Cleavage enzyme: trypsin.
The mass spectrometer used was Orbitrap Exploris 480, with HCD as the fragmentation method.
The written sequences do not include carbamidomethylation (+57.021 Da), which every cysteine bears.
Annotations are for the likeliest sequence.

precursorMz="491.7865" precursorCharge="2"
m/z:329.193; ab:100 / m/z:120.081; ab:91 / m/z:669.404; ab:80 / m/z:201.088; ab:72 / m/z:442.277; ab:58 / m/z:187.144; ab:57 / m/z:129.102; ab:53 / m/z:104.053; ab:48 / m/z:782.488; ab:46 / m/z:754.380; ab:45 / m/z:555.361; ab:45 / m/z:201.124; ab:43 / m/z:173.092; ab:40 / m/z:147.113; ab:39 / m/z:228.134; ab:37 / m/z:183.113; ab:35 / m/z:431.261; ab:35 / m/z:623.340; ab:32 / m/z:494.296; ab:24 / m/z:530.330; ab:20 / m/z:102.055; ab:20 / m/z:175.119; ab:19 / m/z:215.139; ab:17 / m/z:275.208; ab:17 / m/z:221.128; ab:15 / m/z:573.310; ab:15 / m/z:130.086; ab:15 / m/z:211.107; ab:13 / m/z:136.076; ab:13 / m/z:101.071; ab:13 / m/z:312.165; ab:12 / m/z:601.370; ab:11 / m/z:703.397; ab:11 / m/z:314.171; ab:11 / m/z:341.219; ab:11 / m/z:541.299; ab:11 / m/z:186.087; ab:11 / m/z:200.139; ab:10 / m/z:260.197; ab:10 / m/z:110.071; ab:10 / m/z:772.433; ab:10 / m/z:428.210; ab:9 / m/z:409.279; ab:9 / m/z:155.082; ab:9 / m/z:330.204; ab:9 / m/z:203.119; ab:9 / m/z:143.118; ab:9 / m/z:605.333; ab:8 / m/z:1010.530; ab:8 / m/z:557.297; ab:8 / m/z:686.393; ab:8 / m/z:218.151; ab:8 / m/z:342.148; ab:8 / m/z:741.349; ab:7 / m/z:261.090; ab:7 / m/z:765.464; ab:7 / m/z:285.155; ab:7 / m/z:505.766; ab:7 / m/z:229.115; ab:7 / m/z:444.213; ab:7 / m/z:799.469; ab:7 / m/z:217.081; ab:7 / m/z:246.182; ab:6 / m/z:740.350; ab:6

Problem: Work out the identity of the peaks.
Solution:
175.12 y1 +R
329.19 y3 +PG
442.28 y4 +I
555.36 y5 +L
669.40 y6 +N
782.49 y7 +L
201.09 b2 +AE
314.17 b3 +L
428.21 b4 +N
541.30 b5 +L
312.17 y3-NH3
765.46 y7-NH3
173.09 a2
341.22 LNL internal
102.06 E immonium

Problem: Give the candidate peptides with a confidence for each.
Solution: AELNLIPGR, probability 99%

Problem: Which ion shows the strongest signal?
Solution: It is y3 at m/z 329.193: the last 3 residues (PGR), charge 1+.

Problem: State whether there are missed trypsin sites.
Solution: Zero missed sites.